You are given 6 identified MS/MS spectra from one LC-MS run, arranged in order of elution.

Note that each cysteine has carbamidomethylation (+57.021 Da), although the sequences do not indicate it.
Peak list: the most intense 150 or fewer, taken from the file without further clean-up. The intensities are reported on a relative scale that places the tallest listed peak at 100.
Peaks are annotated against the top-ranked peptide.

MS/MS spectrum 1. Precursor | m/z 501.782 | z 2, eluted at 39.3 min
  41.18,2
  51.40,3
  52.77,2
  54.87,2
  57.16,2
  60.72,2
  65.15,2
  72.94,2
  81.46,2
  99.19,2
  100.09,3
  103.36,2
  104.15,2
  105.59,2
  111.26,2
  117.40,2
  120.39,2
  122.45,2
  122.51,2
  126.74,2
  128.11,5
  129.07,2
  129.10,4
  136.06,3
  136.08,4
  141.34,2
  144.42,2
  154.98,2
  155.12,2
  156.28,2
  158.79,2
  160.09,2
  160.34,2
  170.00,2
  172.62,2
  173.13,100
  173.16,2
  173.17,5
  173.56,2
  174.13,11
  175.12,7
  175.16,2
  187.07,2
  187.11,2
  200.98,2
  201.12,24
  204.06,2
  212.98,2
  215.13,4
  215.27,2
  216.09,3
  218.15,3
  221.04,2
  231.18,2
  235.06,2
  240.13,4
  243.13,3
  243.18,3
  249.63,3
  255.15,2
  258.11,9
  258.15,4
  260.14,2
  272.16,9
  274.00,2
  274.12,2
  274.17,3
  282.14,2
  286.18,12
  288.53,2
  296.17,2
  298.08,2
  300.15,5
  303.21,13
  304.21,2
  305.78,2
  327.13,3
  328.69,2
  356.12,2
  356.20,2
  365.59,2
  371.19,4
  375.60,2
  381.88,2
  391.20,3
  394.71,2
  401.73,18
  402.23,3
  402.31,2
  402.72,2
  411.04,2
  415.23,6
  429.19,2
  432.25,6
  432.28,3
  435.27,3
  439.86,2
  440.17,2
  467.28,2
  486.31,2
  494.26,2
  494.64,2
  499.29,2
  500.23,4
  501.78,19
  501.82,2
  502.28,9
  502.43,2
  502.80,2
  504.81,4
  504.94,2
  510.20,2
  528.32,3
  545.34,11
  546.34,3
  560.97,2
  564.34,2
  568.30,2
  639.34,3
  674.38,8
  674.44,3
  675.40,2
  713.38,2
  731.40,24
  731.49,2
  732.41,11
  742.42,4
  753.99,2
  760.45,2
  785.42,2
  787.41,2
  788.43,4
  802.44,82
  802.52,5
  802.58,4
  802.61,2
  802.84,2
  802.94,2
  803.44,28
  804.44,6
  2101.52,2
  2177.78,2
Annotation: y1 +R at 175.12 | y2 +K at 303.21 | y3 +E at 432.25 | y4 +L at 545.34 | y5 +E at 674.38 | y6 +G at 731.40 | y7 +A at 802.44 | y7++ at 401.73 | b2 +SI at 201.12 | b3 +A at 272.16 | y2-NH3 at 286.18 | y3-NH3 at 415.23 | y4-NH3 at 528.32 | y5-H2O++ at 328.69 | y6-H2O at 713.38 | y7-NH3 at 785.42 | a2 at 173.13 | precursor++ at 501.78 | internal GE at 187.07 | internal EK-H2O at 240.13 | internal EL at 243.13 | internal AGE at 258.11 | internal EK at 258.15 | internal GEL-H2O at 282.14 | internal GEL at 300.15 | internal IAGE at 371.19 | y2 isotope at 304.21 | y7++ isotope at 402.23 | precursor++ isotope at 502.28 | y4 isotope at 546.34 | y6 isotope at 732.41
Interpretation: SIAGELEKR
Probability correct: 99%
Theoretical neutral mass: 1001.5506 Da
Species: Chlamydomonas reinhardtii
Residues the ladder does not order: S1-I2

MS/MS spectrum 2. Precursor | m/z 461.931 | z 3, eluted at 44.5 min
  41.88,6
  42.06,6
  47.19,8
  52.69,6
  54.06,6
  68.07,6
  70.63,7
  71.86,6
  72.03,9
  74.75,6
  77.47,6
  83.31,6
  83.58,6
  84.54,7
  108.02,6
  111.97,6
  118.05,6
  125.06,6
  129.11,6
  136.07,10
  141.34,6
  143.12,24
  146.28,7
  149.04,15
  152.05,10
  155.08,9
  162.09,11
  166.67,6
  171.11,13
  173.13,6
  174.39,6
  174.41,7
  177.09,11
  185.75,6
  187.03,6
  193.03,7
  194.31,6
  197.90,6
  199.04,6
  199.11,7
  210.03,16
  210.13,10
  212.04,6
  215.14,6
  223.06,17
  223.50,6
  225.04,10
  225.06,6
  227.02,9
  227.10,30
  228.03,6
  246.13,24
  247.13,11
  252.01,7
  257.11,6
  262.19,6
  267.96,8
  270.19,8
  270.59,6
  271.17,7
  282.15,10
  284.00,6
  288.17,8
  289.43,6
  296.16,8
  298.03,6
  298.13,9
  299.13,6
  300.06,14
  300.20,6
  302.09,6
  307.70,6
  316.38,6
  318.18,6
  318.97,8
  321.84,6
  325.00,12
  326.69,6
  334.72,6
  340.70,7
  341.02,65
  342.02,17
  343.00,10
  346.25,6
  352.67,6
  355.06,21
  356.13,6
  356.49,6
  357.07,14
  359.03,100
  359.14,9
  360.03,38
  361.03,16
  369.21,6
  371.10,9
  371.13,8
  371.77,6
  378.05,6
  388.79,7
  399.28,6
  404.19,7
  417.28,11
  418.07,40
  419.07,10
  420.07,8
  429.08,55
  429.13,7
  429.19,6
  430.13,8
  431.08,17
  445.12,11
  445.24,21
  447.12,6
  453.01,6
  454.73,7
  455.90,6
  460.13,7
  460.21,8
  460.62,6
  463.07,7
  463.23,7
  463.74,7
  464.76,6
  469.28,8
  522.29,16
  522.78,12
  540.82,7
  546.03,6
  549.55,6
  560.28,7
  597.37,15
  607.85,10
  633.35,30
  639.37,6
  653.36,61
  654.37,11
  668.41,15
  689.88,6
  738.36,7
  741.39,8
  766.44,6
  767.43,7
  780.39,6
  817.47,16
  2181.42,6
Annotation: y3 +AKK at 346.25 | y4 +A at 417.28 | y6 +ES at 633.35 | y8 +AI at 817.47 | y10++ +PE at 522.29 | b2 +AV at 171.11 | b3 +V at 270.19 | y9-H2O++ at 464.76 | a2 at 143.12
Interpretation: AVVAPEAIESAAKK
Probability correct: 90%
Theoretical neutral mass: 1382.7769 Da
Species: Chlamydomonas reinhardtii
Residues the ladder does not order: A1-V2, P5-E6, A7-I8, E9-S10, A12-K14

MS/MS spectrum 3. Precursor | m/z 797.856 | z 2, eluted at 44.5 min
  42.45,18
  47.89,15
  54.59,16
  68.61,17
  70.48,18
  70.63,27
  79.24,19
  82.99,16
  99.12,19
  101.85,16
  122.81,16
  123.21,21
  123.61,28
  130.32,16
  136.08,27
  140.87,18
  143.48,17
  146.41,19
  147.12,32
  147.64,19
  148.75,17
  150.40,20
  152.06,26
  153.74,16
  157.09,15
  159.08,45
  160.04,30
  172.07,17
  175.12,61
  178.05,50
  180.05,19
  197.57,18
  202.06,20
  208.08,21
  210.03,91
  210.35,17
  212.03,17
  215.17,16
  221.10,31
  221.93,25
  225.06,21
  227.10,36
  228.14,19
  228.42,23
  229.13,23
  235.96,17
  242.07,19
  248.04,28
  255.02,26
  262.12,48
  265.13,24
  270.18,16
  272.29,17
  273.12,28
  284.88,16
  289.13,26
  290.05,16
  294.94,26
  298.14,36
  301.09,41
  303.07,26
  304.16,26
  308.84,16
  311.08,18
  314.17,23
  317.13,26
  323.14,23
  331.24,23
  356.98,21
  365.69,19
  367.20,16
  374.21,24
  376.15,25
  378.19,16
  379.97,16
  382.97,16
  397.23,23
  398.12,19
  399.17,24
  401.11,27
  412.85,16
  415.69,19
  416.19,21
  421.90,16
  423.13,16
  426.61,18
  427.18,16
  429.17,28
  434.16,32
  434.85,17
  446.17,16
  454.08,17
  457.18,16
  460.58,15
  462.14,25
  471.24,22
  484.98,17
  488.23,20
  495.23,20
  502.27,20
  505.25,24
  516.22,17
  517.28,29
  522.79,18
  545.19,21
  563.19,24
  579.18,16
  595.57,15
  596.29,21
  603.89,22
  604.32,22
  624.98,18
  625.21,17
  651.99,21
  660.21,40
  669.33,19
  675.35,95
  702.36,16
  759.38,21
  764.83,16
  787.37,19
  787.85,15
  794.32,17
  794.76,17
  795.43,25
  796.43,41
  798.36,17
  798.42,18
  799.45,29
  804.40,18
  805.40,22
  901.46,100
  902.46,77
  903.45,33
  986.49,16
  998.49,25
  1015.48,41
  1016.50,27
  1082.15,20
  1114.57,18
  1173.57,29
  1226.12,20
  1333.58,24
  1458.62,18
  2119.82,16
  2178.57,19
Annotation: y1 +R at 175.12 | y4 +QAM at 505.25 | y5 +V at 604.32 | y6 +A at 675.35 | y7 +E at 804.40 | y8 +P at 901.46 | y9 +N at 1015.48 | y11 +GT at 1173.57 | y12 +C at 1333.58 | b2 +FN at 262.12 | y2-NH3 at 289.13 | y4-NH3 at 488.23 | y7-NH3 at 787.37 | y9-NH3 at 998.49 | b4-NH3 at 462.14 | b5-NH3 at 563.19 | internal GTN at 273.12 | y8 isotope at 902.46
Interpretation: FNCGTNPEAVQAMR
Probability correct: 99%
Theoretical neutral mass: 1593.7028 Da
Species: Chlamydomonas reinhardtii
Residues the ladder does not order: F1-N2, G4-T5, Q11-M13

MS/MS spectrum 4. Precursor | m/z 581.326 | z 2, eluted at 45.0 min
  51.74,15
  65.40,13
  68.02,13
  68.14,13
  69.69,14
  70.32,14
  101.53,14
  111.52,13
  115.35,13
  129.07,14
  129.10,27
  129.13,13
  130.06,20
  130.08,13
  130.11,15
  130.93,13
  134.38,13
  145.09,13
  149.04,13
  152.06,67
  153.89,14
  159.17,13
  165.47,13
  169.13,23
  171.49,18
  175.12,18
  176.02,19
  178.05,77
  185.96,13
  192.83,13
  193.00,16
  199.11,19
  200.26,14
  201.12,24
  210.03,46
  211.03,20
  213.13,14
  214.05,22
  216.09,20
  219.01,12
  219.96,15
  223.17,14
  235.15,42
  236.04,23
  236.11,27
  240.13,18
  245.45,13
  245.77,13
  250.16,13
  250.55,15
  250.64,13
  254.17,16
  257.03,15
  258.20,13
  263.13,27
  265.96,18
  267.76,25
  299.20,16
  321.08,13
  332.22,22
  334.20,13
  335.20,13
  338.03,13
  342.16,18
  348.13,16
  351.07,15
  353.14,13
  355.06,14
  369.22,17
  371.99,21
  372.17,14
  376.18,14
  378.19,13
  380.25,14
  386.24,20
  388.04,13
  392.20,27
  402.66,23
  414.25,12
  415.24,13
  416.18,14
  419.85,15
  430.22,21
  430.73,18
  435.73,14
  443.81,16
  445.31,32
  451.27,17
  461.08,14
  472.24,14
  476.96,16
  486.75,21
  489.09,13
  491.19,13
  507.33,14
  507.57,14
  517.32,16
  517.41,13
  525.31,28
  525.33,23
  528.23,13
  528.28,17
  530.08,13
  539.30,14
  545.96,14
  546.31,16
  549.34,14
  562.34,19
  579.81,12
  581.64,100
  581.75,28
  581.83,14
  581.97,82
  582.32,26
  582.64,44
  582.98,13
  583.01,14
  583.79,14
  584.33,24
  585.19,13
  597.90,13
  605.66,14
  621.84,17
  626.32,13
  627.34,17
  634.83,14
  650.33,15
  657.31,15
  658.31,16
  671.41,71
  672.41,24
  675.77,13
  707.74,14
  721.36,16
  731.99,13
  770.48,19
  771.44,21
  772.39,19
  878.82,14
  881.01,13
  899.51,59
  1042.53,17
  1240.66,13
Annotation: y4 at 445.31 | y6 +PE at 671.41 | y7 +V at 770.48 | y8 +E at 899.51 | b2 +VY at 263.13 | y1-NH3 at 130.08 | a2 at 235.15 | y6 isotope at 672.41
Interpretation: VYEVPELGKK
Probability correct: 90%
Theoretical neutral mass: 1160.6441 Da
Residues the ladder does not order: V1-Y2, P5-E6, L7-K10

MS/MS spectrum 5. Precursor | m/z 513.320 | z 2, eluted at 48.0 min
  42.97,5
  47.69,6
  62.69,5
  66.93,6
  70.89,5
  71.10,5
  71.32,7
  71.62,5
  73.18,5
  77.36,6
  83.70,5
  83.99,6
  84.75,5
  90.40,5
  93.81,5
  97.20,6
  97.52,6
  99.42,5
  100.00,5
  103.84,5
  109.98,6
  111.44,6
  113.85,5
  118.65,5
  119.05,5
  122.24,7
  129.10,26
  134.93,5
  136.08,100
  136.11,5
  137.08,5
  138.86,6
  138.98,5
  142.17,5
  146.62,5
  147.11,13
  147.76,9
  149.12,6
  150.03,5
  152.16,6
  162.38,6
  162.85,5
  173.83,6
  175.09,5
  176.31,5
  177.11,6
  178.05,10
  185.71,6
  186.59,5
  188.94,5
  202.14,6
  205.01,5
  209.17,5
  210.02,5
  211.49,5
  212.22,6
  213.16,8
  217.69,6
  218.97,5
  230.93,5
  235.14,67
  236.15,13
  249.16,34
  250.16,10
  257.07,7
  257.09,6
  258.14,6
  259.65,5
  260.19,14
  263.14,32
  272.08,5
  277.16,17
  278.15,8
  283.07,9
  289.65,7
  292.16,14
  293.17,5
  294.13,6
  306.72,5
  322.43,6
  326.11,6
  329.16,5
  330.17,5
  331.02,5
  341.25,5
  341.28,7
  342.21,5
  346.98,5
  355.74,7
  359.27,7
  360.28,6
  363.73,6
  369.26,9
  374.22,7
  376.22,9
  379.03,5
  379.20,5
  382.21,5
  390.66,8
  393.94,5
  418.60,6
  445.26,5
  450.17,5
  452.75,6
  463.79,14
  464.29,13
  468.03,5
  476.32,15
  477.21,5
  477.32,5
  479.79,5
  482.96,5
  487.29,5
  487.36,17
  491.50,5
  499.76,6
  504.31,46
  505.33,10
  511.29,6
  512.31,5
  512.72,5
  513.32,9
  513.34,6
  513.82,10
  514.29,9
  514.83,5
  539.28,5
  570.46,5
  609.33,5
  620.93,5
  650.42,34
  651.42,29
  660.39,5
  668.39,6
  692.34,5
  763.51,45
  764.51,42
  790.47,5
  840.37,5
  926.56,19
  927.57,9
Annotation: y1 +K at 147.11 | y2 +L at 260.19 | y3 +V at 359.27 | y4 +K at 487.36 | y5 +Y at 650.42 | y6 +I at 763.51 | y7 +Y at 926.56 | y7++ at 463.79 | b2 +VY at 263.14 | b3 +I at 376.22 | b4 +Y at 539.28 | y3-H2O at 341.25 | a2 at 235.14 | a4 at 511.29 | precursor-H2O++ at 504.31 | precursor++ at 513.32 | internal VL at 213.16 | internal YK at 292.16 | imm. Y at 136.08 | internal YK isotope at 293.17 | y7++ isotope at 464.29 | precursor++ isotope at 513.82 | y5 isotope at 651.42 | y6 isotope at 764.51 | y7 isotope at 927.57
Interpretation: VYIYKVLK
Probability correct: 99%
Theoretical neutral mass: 1024.6321 Da
Species: Chlamydomonas reinhardtii
Residues the ladder does not order: none

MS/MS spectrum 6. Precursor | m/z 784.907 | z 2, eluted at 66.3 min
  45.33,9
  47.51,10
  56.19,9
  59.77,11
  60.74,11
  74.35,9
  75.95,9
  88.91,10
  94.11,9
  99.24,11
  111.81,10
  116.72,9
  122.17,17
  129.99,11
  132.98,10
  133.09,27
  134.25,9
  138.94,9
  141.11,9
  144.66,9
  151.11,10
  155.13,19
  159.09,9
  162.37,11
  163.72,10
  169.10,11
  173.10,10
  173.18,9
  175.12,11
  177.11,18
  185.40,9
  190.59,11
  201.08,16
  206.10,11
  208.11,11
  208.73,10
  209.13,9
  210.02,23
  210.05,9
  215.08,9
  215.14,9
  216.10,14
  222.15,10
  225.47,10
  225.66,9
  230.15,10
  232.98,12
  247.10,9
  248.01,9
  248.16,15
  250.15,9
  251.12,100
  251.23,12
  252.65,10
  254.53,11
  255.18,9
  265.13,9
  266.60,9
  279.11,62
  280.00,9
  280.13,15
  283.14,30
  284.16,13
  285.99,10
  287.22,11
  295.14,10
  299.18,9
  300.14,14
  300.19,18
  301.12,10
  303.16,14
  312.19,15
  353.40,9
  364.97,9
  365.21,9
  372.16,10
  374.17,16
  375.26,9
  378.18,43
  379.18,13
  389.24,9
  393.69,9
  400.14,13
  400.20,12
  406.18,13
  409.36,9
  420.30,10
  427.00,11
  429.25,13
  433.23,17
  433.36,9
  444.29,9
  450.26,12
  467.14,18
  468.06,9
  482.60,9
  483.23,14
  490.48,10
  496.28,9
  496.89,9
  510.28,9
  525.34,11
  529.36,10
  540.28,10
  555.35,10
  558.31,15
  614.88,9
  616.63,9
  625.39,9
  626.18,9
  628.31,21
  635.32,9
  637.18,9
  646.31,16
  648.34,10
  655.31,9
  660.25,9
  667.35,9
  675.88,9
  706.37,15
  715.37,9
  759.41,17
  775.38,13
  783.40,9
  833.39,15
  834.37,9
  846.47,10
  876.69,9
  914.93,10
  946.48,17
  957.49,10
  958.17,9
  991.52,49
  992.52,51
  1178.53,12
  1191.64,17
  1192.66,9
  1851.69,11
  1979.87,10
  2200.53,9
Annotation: y2 +TK at 248.16 | y4 +NA at 433.23 | y9 at 991.52 | y11 +LS at 1191.64 | b2 +MF at 279.11 | b3 +V at 378.18 | y2-H2O at 230.15 | a2 at 251.12 | internal PAN at 283.14 | internal VLS at 300.19 | b3 isotope at 379.18 | y9 isotope at 992.52
Interpretation: MFVLSPANIYNATK
Probability correct: 90%
Theoretical neutral mass: 1567.8069 Da
Species: Chlamydomonas reinhardtii
Residues the ladder does not order: M1-F2, L4-S5, P6-Y10, N11-A12, T13-K14

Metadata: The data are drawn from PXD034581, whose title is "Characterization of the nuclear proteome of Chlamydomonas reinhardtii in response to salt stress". Organism: Chlamydomonas reinhardtii. Nuclei isolated and nuclear proteins extracted (CelLytic PN kit); DTT reduction, iodoacetamide alkylation, trypsin digestion, C18 STAGE-tip desalting; nanoLC (Acquity, BEH130 C18, 85 min gradient) with CaptiveSpray on a Q-TOF maXis 3G, LC-MS/MS. Digested with trypsin. The spectra were recorded on maXis.